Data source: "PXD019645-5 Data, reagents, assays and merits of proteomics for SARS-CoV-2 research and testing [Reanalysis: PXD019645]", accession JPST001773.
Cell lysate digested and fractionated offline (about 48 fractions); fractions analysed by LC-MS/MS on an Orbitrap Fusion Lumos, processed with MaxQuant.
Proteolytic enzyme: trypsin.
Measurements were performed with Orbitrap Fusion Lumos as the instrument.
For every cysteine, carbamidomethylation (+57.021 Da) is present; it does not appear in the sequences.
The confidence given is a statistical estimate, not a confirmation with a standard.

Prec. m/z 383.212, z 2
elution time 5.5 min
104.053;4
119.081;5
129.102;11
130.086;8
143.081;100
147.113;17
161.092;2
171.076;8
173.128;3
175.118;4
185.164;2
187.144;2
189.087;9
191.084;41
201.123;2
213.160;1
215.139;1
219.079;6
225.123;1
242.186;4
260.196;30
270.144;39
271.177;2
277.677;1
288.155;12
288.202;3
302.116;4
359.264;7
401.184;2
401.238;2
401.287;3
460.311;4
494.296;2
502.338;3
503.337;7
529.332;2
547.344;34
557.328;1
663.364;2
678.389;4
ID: SMSTVLK
Confidence: 0.60
Other contenders: SMSTVIK 0.35
Leucine and isoleucine cannot be told apart here.
Assigned peaks (top candidate):
  147.113 y1
  260.196 y2
  359.264 y3
  460.311 y4
  547.344 y5
  678.389 y6
  219.079 b2
  129.102 y1-18
  130.086 y1-17
  242.186 y2-18
  529.332 y5-18
  191.084 a2
  270.144 internal-STV-18
  288.155 internal-STV
  401.238 internal-STVL
  104.053 imm(M)